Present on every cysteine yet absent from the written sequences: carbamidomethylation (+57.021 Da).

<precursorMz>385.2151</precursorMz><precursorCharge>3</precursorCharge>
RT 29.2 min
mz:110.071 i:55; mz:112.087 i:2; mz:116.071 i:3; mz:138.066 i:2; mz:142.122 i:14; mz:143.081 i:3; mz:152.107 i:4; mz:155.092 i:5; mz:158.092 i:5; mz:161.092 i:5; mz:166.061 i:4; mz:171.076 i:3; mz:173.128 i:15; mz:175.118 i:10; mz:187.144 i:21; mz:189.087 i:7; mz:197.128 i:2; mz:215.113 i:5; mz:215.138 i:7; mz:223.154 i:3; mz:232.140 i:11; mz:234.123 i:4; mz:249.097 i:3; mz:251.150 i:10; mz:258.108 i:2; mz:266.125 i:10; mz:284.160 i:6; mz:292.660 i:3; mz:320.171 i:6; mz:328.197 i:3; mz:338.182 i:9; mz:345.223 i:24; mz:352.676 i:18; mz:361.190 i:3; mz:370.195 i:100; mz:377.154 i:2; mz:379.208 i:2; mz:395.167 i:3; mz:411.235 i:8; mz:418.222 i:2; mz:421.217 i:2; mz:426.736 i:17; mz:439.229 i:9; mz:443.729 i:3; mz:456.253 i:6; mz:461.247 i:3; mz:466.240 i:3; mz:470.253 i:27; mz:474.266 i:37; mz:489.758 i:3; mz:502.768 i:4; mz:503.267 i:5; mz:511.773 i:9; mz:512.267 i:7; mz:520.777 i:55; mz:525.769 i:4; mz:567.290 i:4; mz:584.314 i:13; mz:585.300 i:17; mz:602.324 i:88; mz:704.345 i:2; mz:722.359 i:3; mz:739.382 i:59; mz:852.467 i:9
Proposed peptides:
#1 ITSLHQELGR (0.99)
PTMs: none
Elemental formula: C49H84N16O16
Theoretical neutral mass: 1152.6251 Da
Precursor mass error: -1.4 ppm
Bond coverage: 9 of 9
Precursor neutral mass: 1152.623 Da
Stretches of unproven order: none
Assignments: 110.07 Imm-H; 112.09 Imm-R-NH3; 158.09 y1-NH3; 161.09 TS-CO internal; 171.08 TS-H2O internal; 175.12 y1; 187.14 a2; 189.09 TS internal; 197.13 b2-H2O; 215.11 y2-NH3; 215.14 b2; 223.15 LH-CO internal; 232.14 y2; 251.15 LH internal; 258.11 QE internal; 266.13 HQ internal; 284.16 b3-H2O; 292.66 y5-H2O++; 320.17 SLH-H2O internal; 328.20 y3-NH3; 338.18 SLH internal; 345.22 y3; 361.19 y6-H2O++; 370.20 y6++; 377.15 HQE-H2O internal; 379.21 precursor-H2O+++; 395.17 HQE internal; 418.22 y7-NH3++; 426.74 y7++; 439.23 TSLH internal; 456.25 y4-H2O; 461.25 y8-H2O++; 466.24 SLHQ internal; 470.25 y8++; 474.27 y4; 511.77 y9-H2O++; 512.27 y9-NH3++; 520.78 y9++; 584.31 y5-H2O; 585.30 y5-NH3; 602.32 y5; 722.36 y6-NH3; 739.38 y6; 852.47 y7

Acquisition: Sample species: Homo sapiens. The experiment used HCD for fragmentation.